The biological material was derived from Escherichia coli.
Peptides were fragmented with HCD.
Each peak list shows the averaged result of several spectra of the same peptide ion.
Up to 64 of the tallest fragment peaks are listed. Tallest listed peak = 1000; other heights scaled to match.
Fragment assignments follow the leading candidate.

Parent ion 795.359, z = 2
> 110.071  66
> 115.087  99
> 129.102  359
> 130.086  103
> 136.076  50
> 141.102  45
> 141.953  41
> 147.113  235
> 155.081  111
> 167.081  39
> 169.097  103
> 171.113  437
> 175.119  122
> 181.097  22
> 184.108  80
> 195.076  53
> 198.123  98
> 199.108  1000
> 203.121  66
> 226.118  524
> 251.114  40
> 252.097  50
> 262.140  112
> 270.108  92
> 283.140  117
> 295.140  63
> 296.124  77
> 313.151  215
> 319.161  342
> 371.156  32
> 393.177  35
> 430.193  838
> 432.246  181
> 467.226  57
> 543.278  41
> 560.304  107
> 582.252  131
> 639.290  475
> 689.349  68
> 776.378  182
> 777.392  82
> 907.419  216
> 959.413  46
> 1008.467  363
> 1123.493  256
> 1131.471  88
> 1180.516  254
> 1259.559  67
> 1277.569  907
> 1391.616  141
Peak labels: 147.113 [y1 +K] | 262.140 [y2 +D] | 319.161 [y3 +G] | 432.246 [y4 +L] | 560.304 [y5 +Q] | 689.349 [y6 +E] | 776.378 [y7 +S] | 907.419 [y8 +M] | 1008.467 [y9 +T] | 1123.493 [y10 +N[+0.9840]] | 1180.516 [y11 +G] | 1277.569 [y12 +P] | 639.290 [y12++] | 1391.616 [y13 +N] | 199.108 [b2 +TP] | 313.151 [b3 +N] | 467.226 [b5 +PG] | 582.252 [b6 +N[+0.9840]] | 129.102 [y1-H2O] | 130.086 [y1-NH3] | 543.278 [y5-NH3] | 1259.559 [y12-H2O] | 181.097 [b2-H2O] | 295.140 [b3-H2O] | 296.124 [b3-NH3] | 393.177 [b4-NH3] | 171.113 [a2] | 155.081 [PG internal] | 270.108 [PGN[+0.9840] internal] | 371.156 [PGN[+0.9840]T internal] | 777.392 [y7 iso1]
What it could be:
* TPNPGN[+0.9840]TMSEQLGDK | 99%
Modified residues: deamidation on N6
Formula: C64H104N18O27S
Calculated monoisotopic mass: 1588.7039 Da
Bond coverage: 13 of 14
From protein: ATP-dependent zinc metalloprotease FtsH (ftsH, P0AAI3)
Protein's organism: Escherichia coli